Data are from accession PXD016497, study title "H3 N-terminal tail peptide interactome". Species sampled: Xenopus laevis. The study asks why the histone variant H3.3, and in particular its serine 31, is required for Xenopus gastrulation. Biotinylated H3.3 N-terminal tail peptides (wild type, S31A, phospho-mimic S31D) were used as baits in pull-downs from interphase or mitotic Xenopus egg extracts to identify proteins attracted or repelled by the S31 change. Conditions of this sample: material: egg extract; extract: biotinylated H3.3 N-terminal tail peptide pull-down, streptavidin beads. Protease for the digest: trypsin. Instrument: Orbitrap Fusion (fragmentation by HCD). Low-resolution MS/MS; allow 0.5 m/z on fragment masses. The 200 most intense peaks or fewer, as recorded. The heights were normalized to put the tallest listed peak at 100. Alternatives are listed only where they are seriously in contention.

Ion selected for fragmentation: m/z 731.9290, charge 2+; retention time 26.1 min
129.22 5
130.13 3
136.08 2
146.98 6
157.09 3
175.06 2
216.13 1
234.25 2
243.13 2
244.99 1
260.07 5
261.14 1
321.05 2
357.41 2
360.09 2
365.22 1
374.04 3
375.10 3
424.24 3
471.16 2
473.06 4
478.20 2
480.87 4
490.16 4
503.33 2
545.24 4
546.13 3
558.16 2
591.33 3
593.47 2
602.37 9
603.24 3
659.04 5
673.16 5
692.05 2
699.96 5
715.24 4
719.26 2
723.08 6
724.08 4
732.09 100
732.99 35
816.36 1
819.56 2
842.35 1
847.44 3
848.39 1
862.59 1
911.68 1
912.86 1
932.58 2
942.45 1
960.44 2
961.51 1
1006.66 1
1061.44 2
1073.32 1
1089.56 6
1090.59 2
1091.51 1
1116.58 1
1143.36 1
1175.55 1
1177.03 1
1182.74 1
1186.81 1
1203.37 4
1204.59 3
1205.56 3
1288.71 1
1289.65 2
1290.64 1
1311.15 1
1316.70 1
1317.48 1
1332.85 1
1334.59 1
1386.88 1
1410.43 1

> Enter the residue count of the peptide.
12 amino acid residues.

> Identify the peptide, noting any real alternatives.
* RHAILQQLENIK [0.99]

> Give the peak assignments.
146.98 y1, 243.13 y2-NH3, 260.07 y2, 365.22 b3, 374.04 y3, 424.24 b7++, 478.20 b4, 480.87 b8++, 503.33 y4, 545.24 b9++, 591.33 b5, 602.37 b10++, 659.04 b11++, 719.26 b6, 723.08 prec-H2O++, 847.44 b7, 848.39 b7 13C, 942.45 b8-H2O, 960.44 b8, 961.51 b8 13C, 1089.56 b9, 1090.59 b9 13C, 1175.55 a10, 1203.37 b10, 1289.65 y11-NH3, 1290.64 y11-NH3 13C, 1316.70 b11

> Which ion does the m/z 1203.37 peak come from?
Identity of m/z 1203.37: b10 - the first 10 residues (RHAILQQLEN), charge 1+.